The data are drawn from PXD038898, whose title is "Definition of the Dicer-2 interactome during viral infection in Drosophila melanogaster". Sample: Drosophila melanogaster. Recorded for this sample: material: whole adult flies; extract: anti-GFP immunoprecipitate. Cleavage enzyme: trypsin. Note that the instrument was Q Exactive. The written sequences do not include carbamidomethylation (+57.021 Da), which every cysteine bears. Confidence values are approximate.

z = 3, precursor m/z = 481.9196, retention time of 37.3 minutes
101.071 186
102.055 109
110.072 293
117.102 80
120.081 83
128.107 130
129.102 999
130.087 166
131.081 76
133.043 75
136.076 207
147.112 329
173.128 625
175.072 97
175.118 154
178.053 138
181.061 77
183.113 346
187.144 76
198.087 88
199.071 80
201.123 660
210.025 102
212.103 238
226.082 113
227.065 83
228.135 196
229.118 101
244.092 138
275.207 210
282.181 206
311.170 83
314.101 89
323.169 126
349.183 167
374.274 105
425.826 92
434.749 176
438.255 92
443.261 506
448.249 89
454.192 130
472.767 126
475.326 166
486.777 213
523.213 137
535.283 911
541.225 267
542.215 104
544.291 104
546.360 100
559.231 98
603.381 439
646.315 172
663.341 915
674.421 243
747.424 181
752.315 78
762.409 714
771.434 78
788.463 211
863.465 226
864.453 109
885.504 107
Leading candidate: QDIDSPNAGATVKK, probability 0.99
PTMs: none
Chemical formula: C60H102N18O23
Precursor error: +0.3 ppm
Residues the ladder does not order: Q1-D2
Matched peaks: {"y1-H2O": 129.102, "y11-H2O^2+": 535.283, "y9^2+": 443.261, "y6": 603.381, "y1": 147.112, "b5-H2O": 541.225, "y7": 674.421, "y10^2+": 486.777, "y8": 788.463, "y2": 275.207, "a1": 101.071, "y9-NH3^2+": 434.749, "y1-NH3": 130.087, "y4": 475.326, "b2": 244.092, "b4-H2O": 454.192, "b2-H2O": 226.082, "y9": 885.504, "y3": 374.274, "y11^2+": 544.291, "b5-NH3": 542.215, "y5": 546.360, "b5": 559.231, "b2-NH3": 227.065, "b7-H2O": 752.315, "y8-NH3": 771.434}